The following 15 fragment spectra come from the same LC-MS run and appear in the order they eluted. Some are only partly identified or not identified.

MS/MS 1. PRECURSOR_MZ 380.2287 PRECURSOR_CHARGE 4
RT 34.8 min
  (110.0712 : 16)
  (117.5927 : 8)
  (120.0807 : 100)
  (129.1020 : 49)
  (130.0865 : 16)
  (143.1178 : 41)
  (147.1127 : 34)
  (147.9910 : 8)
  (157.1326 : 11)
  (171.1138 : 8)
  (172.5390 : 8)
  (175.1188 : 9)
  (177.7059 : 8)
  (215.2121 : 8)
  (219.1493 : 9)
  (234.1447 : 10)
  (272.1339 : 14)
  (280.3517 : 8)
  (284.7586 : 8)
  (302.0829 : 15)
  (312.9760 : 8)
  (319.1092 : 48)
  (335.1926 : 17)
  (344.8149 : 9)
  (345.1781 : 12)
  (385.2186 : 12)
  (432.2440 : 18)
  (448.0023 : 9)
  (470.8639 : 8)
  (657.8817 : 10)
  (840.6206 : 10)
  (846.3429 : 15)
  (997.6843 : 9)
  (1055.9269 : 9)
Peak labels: -
Putative IDs: unknown

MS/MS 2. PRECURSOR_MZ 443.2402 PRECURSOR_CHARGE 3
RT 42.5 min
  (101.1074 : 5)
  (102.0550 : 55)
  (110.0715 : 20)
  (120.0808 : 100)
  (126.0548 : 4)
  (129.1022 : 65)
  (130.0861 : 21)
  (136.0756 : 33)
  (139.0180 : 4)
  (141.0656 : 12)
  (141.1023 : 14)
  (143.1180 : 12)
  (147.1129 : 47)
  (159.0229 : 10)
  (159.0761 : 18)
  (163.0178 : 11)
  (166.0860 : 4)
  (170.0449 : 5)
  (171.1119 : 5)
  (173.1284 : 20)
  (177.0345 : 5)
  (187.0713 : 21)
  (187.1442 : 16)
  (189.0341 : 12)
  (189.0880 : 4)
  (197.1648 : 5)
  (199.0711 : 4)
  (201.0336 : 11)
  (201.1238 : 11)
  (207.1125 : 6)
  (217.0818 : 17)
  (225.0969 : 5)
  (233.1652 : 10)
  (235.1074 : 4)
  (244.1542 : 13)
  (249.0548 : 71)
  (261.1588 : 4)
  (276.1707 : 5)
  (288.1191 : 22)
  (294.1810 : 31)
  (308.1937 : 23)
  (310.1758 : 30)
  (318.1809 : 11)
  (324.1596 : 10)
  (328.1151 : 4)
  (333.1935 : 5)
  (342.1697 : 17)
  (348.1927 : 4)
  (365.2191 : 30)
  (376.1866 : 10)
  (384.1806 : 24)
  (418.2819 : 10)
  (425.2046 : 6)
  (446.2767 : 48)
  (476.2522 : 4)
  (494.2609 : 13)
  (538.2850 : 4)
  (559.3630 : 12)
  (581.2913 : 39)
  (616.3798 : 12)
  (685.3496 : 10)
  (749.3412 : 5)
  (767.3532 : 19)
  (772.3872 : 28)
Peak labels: -
Putative IDs: none found
Some peaks fit a peptide that may have been co-isolated: KFLGLGESEAFK (3+, m/z 442.58): 147.11 y1 | 276.17 b2 | 294.18 y2 | 365.22 y3 | 446.28 b4 | 494.26 y4 | 559.36 b5 | 581.29 y5 | 616.38 b6 | 767.35 y7

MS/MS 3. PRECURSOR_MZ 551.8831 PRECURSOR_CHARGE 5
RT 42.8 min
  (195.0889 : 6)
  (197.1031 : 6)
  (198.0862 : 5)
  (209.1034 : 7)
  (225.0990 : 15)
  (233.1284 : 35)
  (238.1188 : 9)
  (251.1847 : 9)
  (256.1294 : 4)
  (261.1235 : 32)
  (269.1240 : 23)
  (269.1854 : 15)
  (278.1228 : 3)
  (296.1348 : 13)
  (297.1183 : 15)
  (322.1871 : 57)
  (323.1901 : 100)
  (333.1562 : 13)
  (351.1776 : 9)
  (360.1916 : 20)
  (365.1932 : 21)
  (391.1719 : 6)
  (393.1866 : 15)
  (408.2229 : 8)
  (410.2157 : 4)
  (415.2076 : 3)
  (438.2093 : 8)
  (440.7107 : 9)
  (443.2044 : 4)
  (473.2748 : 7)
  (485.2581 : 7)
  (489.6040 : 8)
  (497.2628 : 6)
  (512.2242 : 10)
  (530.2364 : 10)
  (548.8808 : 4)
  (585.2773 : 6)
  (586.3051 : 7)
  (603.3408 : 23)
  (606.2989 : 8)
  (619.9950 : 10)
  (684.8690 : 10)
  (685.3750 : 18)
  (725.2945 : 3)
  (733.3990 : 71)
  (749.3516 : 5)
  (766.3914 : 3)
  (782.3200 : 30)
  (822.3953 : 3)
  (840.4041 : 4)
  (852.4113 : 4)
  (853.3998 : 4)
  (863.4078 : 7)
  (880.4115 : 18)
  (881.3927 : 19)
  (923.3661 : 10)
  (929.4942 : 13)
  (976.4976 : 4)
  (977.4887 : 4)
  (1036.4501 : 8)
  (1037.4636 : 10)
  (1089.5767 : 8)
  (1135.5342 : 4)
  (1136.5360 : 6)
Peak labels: 603.34 y5 | 766.39 y6 | 497.26 y8^2 | 684.87 y11^2 | 733.40 y12^2 | 929.49 y16^2 | 620.00 y16^3 | 485.26 y4-17 | 586.31 y5-17 | 863.41 y7-17 | 976.50 y8-17 | 1089.58 y9-17 | 225.10 b3-18 | 296.13 b4-18 | 297.12 b4-17 | 443.20 b5-18 | 530.24 b6-18 | 725.29 b8-17 | 782.32 b9-17 | 391.17 b9-18^2 | 880.41 b10-18 | 881.39 b10-17 | 440.71 b10-18^2 | 1135.53 b13-18 | 238.12 int. PSA-18 | 256.13 int. PSA | 333.16 int. GGAF | 351.18 int. HGGV | 360.19 int. PYV | 393.19 int. PSAH | 473.27 int. PYVL
Putative IDs:
- QGGAFSHGGVPSAHPYVLLNYTGNRR (possible)

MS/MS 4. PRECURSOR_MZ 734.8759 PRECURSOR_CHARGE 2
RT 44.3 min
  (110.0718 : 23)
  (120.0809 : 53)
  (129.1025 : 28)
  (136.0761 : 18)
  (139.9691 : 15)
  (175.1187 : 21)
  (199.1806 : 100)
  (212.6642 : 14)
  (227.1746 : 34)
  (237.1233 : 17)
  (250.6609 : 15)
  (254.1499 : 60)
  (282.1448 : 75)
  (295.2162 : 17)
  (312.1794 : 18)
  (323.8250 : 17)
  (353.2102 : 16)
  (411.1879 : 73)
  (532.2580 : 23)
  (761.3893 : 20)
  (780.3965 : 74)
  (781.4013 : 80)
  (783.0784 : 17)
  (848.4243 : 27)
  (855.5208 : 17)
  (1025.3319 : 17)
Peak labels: 175.12 y1 | 312.18 y2 | 780.40 y6 | 227.17 b2 | 199.18 a2 | 110.07 immonium H | 120.08 immonium F
Putative IDs:
- IIEFADPEIEHR (probable)
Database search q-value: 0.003

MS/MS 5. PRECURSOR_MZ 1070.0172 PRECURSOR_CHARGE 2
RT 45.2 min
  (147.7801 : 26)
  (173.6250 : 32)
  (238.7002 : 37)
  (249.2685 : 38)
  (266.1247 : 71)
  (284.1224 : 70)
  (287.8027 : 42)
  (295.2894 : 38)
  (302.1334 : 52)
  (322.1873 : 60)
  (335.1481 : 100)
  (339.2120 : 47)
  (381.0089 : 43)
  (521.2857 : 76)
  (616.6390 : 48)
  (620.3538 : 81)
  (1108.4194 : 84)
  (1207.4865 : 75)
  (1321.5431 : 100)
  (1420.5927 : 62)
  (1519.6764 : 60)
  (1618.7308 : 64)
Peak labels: 335.15 y2 | 1108.42 y9 | 1207.49 y10 | 1321.54 y11 | 1420.59 y12 | 1519.68 y13 | 1618.73 y14 | 322.19 b3 | 521.29 b5 | 620.35 b6 | 266.12 int. HQ
Putative IDs:
- IAHQAVVVNVGASWC[Carbamidomethyl]PDC[Carbamidomethyl]R (probable)
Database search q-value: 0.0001

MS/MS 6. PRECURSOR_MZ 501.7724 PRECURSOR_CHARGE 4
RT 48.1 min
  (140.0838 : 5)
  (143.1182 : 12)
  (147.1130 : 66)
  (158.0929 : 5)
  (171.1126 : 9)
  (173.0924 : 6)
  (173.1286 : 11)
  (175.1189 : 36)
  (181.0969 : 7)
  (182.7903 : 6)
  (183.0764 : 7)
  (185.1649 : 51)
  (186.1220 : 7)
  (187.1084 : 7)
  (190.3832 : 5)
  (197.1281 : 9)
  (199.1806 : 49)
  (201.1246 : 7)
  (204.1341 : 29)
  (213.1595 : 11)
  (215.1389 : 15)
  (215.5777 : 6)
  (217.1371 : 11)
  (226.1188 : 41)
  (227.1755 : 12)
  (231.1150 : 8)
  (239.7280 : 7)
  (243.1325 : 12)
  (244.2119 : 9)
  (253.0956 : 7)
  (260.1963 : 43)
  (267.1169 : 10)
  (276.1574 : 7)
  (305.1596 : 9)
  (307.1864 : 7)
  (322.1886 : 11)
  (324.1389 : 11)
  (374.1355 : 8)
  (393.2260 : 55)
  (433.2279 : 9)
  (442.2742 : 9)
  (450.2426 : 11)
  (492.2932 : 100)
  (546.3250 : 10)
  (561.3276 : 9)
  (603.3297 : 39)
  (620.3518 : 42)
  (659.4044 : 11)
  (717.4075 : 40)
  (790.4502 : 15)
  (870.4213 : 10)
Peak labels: 175.12 y1 | 322.19 y2 | 393.23 y3 | 492.29 y4 | 620.35 y5 | 717.41 y6 | 433.23 b3 | 158.09 y1-17 | 305.16 y2-17 | 603.33 y5-17
Putative IDs:
- REFKVEAEIGQPQVAFR (probable)
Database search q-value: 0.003

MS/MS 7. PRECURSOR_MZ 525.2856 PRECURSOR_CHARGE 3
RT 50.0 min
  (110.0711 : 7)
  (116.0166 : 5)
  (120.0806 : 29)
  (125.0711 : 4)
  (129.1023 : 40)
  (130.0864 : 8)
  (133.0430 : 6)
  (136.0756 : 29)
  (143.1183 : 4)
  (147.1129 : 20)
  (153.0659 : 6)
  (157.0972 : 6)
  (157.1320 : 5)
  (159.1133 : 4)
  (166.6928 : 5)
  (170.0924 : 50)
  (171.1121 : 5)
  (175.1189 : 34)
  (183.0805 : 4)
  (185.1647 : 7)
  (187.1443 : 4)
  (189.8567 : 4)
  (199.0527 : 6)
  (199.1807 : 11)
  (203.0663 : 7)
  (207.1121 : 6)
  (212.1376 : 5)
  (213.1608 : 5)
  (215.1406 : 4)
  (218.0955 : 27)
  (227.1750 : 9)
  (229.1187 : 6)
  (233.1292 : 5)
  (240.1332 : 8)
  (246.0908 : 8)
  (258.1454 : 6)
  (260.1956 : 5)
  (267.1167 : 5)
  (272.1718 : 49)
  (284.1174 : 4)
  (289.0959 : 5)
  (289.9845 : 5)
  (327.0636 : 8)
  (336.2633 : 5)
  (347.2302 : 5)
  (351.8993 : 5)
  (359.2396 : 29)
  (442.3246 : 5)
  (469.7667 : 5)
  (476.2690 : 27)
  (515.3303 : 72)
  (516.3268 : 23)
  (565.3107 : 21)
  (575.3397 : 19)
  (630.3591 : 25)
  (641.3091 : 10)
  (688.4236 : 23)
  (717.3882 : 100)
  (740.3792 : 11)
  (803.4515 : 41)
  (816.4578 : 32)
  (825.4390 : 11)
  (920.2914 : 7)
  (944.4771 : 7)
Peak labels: 175.12 y1 | 359.24 y3 | 515.33 y5 | 630.36 y6 | 717.39 y7 | 816.46 y8 | 157.10 b2 | 258.15 b3 | 240.13 b3-18 | 641.31 b7-18 | 740.38 b8-18 | 129.10 a2 | 289.10 int. AGC[Carbamidomethyl] | 133.04 immonium C(cam)
Putative IDs:
- VGTIAGC[Carbamidomethyl]VVSDGVIAR (confident)
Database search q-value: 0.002

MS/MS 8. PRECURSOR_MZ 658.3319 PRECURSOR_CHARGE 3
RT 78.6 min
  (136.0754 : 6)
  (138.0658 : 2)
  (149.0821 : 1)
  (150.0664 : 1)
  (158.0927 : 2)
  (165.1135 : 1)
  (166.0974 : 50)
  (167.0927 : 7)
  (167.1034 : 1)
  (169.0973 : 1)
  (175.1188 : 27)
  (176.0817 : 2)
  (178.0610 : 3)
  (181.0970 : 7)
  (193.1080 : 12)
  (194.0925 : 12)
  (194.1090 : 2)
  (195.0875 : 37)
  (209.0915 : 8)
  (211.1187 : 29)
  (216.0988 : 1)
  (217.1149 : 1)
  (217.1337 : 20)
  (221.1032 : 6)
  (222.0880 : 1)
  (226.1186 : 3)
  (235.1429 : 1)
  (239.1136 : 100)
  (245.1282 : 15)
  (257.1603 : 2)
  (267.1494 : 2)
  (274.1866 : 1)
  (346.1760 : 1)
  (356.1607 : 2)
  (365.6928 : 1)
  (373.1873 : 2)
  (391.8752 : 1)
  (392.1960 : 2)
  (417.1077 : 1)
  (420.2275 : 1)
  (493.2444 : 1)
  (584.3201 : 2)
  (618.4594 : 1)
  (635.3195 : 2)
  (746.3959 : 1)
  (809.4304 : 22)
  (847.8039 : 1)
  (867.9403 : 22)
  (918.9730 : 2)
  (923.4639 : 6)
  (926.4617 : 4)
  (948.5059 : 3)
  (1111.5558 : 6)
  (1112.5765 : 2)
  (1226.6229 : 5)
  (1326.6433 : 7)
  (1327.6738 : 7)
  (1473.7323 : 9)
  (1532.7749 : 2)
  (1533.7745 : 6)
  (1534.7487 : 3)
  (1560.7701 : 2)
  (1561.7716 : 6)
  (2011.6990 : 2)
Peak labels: 175.12 y1 | 274.19 y2 | 584.32 y4 | 809.43 y6 | 867.94 y13^2 | 239.11 b2 | 158.09 y1-17 | 257.16 y2-17 | 420.23 y3-17 | 948.51 y7-17 | 1473.73 y11-17 | 221.10 b2-18 | 211.12 a2 | 216.10 int. TN | 217.13 int. PF-28 | 226.12 int. PQ | 245.13 int. PF | 346.18 int. TPF | 373.19 int. PQF | 392.20 int. PFF | 493.24 int. TPFF | 635.32 int. PQFYV | 136.08 immonium Y
Putative IDs:
- HTPFFTNYRPQFYVR (probable)
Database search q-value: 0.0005

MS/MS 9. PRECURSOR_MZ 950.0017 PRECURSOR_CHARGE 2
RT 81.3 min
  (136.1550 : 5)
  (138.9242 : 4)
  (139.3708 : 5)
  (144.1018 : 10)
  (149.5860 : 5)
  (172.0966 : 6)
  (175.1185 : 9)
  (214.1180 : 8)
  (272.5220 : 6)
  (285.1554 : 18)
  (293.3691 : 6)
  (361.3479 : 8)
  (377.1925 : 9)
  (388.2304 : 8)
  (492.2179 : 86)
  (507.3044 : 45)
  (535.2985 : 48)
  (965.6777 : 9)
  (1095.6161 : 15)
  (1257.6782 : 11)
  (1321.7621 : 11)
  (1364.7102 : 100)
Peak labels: 175.12 y1 | 1095.62 y9 | 1364.71 y12 | 214.12 b3 | 285.16 b4 | 535.30 b6 | 507.30 a6
Putative IDs:
- GGVALHPGDGVIHTWLNR (probable)
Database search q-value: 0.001

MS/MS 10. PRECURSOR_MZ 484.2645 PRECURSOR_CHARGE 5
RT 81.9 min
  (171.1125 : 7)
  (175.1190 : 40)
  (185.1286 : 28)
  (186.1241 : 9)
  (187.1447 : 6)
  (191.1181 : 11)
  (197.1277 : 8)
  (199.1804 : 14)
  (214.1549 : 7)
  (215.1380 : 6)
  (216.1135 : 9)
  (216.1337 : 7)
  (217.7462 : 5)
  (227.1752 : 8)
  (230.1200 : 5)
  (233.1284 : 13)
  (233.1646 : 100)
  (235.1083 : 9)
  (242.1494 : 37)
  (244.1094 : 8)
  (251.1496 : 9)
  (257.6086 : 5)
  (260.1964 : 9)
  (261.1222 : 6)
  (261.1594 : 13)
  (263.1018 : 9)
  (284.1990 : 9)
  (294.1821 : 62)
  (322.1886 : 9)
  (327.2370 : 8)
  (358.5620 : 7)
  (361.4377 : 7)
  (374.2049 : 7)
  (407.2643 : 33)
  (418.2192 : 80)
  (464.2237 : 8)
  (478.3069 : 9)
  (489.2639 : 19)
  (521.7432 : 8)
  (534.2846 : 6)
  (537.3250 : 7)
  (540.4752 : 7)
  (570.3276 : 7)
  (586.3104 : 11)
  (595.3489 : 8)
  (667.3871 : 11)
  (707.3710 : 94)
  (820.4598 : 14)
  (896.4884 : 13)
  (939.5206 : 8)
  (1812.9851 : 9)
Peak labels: 294.18 y2 | 407.26 y3 | 570.33 y4 | 667.39 y5 | 896.49 y8 | 185.13 b2 | 242.15 b3 | 214.15 a3 | 284.20 int. GII | 374.20 int. PYL
Putative IDs:
- IAGIIITHAHEDHIGATPYLFK (probable)
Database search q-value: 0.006

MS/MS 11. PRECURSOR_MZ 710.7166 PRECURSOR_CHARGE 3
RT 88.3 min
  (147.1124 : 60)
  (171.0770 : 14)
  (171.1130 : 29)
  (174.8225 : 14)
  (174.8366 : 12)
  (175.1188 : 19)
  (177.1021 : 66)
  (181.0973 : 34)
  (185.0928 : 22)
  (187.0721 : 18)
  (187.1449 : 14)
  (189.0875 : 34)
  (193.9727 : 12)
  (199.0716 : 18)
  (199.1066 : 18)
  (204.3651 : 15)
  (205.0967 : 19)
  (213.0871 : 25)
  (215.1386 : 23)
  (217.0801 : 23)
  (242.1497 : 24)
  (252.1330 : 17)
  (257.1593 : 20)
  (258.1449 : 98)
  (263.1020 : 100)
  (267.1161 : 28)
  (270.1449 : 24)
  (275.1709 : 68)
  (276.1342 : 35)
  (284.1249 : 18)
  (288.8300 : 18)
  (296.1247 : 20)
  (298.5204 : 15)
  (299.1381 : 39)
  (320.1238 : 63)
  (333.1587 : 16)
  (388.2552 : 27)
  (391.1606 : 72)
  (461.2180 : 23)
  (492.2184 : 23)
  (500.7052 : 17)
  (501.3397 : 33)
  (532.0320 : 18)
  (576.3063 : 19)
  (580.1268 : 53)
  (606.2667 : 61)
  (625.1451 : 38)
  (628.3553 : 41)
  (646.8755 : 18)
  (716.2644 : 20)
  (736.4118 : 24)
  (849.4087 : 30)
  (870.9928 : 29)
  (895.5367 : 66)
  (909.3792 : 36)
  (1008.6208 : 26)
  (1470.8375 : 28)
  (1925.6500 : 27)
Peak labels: 147.11 y1 | 275.17 y2 | 388.26 y3 | 501.34 y4 | 895.54 y8 | 1008.62 y9 | 1470.84 y13 | 276.13 b3 | 391.16 b4 | 257.16 y2-18 | 258.14 y2-17 | 252.13 int. PTA-18 | 270.14 int. PTA | 284.12 int. APD | 320.12 int. GFD
Putative IDs:
- AGFDPTAPDLHLGHTVLIQK (probable)
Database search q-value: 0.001

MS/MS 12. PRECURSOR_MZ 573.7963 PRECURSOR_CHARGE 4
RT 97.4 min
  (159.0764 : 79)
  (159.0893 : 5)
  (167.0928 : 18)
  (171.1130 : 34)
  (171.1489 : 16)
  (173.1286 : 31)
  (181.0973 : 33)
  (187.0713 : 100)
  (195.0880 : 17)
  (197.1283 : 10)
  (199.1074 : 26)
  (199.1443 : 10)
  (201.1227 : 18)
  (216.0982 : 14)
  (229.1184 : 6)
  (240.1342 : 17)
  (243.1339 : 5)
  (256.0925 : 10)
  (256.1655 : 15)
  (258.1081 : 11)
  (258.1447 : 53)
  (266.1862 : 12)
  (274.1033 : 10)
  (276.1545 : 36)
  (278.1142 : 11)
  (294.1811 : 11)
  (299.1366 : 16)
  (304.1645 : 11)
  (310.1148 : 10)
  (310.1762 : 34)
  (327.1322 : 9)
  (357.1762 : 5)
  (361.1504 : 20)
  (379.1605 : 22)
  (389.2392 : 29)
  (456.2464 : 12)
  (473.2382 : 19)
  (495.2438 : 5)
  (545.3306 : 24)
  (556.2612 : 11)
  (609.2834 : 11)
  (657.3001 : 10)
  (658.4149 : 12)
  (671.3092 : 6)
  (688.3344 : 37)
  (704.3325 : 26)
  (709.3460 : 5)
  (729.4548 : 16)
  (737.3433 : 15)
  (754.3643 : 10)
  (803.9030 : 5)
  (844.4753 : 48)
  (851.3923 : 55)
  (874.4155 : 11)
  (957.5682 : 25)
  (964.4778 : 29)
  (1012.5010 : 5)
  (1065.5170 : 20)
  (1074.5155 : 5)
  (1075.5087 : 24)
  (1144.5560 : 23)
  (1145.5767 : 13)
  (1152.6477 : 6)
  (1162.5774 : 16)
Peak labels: 276.15 y2 | 389.24 y3 | 545.33 y5 | 658.41 y6 | 729.45 y7 | 844.48 y8 | 957.57 y9 | 187.07 b2 | 258.11 b3 | 874.42 b17^2 | 258.14 y2-18 | 327.13 b4-18 | 159.08 a2 | 256.09 int. DAS-18 | 274.10 int. DAS | 310.11 int. DGH | 357.18 int. DAIG
Putative IDs:
- ADASLDGHFVQGHIDAIGVIEK (probable)
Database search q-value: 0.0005
Another precursor seems to contribute: SNRHNQHTVEFGVVVPTIYNTYYK (5+, m/z 574.09): 310.18 y2 | 473.24 y3 | 495.24 b4 | 609.28 b5 | 688.33 y5 | 737.34 b6 | 851.39 y6 | 964.48 y7 | 1074.52 b9 | 1162.58 y9

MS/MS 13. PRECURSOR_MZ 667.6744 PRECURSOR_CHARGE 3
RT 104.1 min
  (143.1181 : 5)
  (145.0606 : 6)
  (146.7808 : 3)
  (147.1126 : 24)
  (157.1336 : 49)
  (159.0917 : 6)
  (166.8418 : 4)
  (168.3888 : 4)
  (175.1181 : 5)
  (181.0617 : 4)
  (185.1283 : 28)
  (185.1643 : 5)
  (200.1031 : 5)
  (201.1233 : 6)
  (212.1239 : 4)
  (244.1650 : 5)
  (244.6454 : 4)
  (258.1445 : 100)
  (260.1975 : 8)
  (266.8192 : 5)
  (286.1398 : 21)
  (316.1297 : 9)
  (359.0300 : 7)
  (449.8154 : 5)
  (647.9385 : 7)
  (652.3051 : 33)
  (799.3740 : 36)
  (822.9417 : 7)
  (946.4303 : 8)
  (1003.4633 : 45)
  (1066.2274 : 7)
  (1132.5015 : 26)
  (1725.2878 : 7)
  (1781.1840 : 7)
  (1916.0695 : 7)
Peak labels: -
Putative IDs: no reliable match

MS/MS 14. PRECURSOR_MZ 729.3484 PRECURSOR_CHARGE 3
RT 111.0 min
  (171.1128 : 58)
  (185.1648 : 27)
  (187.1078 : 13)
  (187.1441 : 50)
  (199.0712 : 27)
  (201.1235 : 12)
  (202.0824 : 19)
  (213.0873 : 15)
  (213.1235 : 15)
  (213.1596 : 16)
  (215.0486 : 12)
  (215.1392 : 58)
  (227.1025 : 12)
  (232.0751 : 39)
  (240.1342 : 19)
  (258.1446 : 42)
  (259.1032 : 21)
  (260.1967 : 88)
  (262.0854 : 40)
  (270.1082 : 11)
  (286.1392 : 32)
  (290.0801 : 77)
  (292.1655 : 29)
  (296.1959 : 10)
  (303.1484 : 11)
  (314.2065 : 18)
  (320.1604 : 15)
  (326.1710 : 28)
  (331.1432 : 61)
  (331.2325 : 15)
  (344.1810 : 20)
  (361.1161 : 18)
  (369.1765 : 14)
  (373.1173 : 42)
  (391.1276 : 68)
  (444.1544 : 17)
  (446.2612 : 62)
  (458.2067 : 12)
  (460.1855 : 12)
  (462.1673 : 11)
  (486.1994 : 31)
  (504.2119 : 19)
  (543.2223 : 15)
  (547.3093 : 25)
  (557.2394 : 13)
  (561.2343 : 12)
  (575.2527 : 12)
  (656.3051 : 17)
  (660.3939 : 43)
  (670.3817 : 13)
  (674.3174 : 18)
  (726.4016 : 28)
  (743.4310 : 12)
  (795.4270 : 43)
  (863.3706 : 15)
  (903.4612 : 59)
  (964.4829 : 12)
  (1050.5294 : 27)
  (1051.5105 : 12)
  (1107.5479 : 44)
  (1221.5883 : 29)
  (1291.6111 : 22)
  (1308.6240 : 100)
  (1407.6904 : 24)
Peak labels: 557.24 y4 | 656.31 y5 | 1221.59 y10 | 391.13 b3 | 462.17 b4 | 561.23 b5 | 674.32 b6 | 213.09 b2-64 | 373.12 b3-18 | 444.15 b4-18 | 543.22 b5-18
Putative IDs:
- [Acetyl]-M[Oxidation]SNAVLYKSNHNIVYSC[Carbamidomethyl]K (likely)

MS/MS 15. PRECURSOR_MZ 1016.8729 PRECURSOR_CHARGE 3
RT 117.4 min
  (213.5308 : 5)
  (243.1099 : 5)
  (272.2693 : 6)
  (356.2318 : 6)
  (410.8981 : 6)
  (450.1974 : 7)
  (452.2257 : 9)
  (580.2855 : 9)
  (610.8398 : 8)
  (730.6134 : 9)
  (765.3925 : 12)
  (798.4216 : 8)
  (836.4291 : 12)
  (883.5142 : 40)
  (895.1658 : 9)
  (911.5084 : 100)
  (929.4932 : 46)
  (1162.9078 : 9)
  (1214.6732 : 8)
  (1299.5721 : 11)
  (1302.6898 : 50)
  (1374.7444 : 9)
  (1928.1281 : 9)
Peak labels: 929.49 y8 | 1302.69 y11 | 798.42 b7 | 911.51 b8 | 883.51 a8 | 243.11 int. ANG
Putative IDs:
- RNTNAQLIPPSANGLQAPIYPPTNFTPR (possible)

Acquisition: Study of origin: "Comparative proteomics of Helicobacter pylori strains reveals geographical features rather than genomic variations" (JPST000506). Sample details: organism: Helicobacter pylori. enzyme=trypsin.